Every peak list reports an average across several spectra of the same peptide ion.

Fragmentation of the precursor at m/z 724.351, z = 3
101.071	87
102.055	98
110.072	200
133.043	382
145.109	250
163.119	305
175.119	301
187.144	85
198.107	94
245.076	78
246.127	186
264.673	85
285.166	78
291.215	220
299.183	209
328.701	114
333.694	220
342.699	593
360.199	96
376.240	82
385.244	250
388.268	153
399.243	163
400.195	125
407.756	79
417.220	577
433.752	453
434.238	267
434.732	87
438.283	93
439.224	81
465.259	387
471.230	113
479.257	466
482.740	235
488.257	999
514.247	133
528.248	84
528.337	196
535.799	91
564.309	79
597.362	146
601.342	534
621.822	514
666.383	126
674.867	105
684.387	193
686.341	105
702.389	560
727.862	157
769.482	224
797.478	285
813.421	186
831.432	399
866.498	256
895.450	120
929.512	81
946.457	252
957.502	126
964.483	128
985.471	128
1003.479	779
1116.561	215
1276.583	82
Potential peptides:
#1 (itraq4)-RVQS(ph)SLC(cam)LGDETLAGGQR	good, 90%
#2 (itraq4)-RVQSS(ph)LC(cam)LGDETLAGGQR	speculative, 5%
The fragments leave the site open.
PTMs: an iTRAQ 4-plex tag on the N-terminus, phosphorylation on S4 and carbamidomethylation on C7 | Protein match: Coiled-coil domain-containing protein 88B (Ccdc88b, Q4QRL3) | Residues: 1381-1398 | Stretches of unproven order: R1-Q3, S4-L6, G16-Q17
Matched peaks (top candidate): 101.071 immonium Q, 102.055 immonium E, 133.043 immonium C(cam), 145.109 cleaved tag, 175.119 y1, 245.076 int(DE), 264.673 b3^2+, 285.166 y2-H2O, 299.183 b4-H3PO4^2+, 342.699 b5-H3PO4^2+, 360.199 y3, 399.243 b6-H3PO4^2+, 400.195 y4-NH3, 417.220 y4, 439.224 b6-H2O^2+, 471.230 y5-NH3, 479.257 b7-H3PO4^2+, 488.257 y5, 528.248 b7^2+, 528.337 b3, 535.799 b8-H3PO4^2+, 564.309 b9-H3PO4^2+, 597.362 b4-H3PO4, 601.342 y6, 621.822 b10-H3PO4^2+, 684.387 b5-H3PO4, 686.341 b11-H3PO4^2+, 702.389 y7, 797.478 b6-H3PO4, 813.421 y8-H2O, 831.432 y8, 895.450 b6, 946.457 y9, 957.502 b7-H3PO4, 985.471 y10-H2O, 1003.479 y10, 1116.561 y11

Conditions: The specimen is from Mus musculus. Fragmented by HCD.